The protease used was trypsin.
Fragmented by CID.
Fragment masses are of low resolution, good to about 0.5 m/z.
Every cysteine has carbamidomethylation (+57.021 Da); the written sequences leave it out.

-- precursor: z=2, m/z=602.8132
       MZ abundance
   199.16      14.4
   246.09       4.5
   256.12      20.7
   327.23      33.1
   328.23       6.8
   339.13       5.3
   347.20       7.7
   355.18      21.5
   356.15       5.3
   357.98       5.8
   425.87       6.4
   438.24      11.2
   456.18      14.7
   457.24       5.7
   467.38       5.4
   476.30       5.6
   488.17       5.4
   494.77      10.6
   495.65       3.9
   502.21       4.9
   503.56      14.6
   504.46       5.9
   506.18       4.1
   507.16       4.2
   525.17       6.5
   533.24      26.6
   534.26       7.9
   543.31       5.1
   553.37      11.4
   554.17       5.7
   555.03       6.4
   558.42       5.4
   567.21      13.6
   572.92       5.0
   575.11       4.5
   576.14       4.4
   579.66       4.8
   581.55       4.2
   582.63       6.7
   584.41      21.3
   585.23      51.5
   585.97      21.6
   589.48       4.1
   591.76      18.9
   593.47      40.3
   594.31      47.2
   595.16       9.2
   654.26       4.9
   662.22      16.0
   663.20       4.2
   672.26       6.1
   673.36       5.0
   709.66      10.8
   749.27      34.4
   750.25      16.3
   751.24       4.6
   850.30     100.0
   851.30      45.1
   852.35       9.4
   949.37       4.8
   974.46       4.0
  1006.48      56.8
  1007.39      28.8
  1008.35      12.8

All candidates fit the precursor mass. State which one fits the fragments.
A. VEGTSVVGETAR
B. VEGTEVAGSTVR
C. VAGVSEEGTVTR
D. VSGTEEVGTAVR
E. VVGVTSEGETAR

E.

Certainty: 99%
What each peak is:
199.16 → b2
246.09 → y2
256.12 → b3
327.23 → a4
347.20 → y3
355.18 → b4
356.15 → b4 M+1
438.24 → b5-H2O
456.18 → b5
457.24 → b5 M+1
476.30 → y4
494.77 → y10-H2O(2+)
503.56 → y10(2+)
525.17 → b6-H2O
533.24 → y5
534.26 → y5 M+1
543.31 → b6
553.37 → y11(2+)
593.47 → precursor-H2O(2+)
654.26 → b7-H2O
662.22 → y6
663.20 → y6 M+1
672.26 → b7
749.27 → y7
750.25 → y7 M+1
850.30 → y8
851.30 → y8 M+1
949.37 → y9
1006.48 → y10
1007.39 → y10 M+1